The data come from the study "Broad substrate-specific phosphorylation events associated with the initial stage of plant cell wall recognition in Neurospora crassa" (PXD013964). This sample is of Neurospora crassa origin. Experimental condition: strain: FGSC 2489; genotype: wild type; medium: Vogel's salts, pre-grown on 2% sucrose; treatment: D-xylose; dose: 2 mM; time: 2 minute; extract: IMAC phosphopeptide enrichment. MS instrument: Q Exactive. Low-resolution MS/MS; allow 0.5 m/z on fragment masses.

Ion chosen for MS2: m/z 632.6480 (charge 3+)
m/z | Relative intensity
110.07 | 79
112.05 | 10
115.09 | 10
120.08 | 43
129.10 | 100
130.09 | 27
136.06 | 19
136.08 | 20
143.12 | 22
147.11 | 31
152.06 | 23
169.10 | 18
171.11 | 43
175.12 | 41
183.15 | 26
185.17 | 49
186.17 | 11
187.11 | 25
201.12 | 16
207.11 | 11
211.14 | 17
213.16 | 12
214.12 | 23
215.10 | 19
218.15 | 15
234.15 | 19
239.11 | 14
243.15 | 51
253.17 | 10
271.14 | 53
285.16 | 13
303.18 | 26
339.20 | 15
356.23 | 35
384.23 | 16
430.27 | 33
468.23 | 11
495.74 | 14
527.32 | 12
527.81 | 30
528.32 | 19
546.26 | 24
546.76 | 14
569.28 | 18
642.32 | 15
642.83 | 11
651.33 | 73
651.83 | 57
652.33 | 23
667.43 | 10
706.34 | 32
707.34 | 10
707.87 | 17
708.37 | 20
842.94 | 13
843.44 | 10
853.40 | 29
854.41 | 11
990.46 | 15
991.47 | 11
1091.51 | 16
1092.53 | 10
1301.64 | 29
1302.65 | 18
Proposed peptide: IGGGVLPITHFHTS[Phospho]HSR
Assignment confidence: moderate
Competing matches: IGGGVLPITHFHTSHS[Phospho]R (very low)
These differ only in where the modification sits.
Measured neutral mass: 1894.922 Da
Interpreted peaks for the first candidate: 110.07 = H immonium, 120.08 = F immonium, 143.12 = a2 or b4++, 171.11 = b2, 175.12 = y1, 285.16 = b4, 384.23 = b5, 468.23 = y4-H3PO4, 495.74 = y8-H3PO4++, 569.28 = y5-H3PO4, 651.83 = y10++, 667.43 = y5, 706.34 = y6-H3PO4, 707.87 = y12-H3PO4++, 842.94 = y16-H3PO4++, 853.40 = y7-H3PO4, 854.41 = y7-H3PO4 iso1, 990.46 = y8-H3PO4, 991.47 = y8-H3PO4 iso1, 1091.51 = y9-H3PO4, 1301.64 = y11-H3PO4